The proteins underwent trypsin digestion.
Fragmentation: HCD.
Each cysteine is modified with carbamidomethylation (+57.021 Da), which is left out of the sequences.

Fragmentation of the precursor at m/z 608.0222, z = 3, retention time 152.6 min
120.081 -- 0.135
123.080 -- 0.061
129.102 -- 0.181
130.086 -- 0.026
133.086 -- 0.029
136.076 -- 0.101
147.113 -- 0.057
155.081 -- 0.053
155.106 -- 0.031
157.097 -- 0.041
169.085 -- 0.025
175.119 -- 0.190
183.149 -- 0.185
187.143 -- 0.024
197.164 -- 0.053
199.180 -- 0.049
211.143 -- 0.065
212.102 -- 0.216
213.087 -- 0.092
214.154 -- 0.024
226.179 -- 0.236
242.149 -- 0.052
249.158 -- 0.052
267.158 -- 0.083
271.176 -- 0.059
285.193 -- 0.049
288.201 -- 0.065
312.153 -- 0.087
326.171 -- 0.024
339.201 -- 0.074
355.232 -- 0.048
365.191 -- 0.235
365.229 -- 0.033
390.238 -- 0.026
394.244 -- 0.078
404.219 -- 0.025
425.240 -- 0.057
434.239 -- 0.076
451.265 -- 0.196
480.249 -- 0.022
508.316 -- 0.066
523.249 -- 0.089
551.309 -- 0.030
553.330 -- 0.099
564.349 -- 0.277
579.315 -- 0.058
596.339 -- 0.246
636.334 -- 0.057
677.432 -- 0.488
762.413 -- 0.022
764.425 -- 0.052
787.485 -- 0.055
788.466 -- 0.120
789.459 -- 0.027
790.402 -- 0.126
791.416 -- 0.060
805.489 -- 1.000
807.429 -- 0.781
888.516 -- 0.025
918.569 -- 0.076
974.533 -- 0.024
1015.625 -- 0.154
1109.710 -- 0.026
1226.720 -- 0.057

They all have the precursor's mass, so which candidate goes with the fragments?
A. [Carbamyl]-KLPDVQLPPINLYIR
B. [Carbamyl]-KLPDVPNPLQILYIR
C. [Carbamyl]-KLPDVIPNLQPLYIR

Candidate B. b and y ions matched: 8 for A, 14 for B and 8 for C.

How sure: high
Labelled peaks: {"y1": 175.119, "y2": 288.201, "y3": 451.265, "y4": 564.349, "y5": 677.432, "y6": 805.489, "y7": 918.569, "y8": 1015.625, "y8++": 508.316, "y10": 1226.720, "b2": 285.193, "b5": 596.339, "b7": 807.429, "b7++": 404.219, "y2-NH3": 271.176, "y3-NH3": 434.239, "y6-NH3": 788.466, "b4-NH3": 480.249, "b5-NH3": 579.315, "b7-NH3": 790.402, "int(LP-CO)": 183.149, "int(LP)": 211.143, "int(PN)": 212.102, "int(PD)": 213.087, "int(LQ-CO)": 214.154, "int(LQ)": 242.149, "int(PDV)": 312.153, "int(LPD)": 326.171, "int(PLQ)": 339.201, "int(LQI)": 355.232, "int(ILY)": 390.238, "int(LPDV)": 425.240, "int(PDVPN)": 523.249, "imm(Y)": 136.076}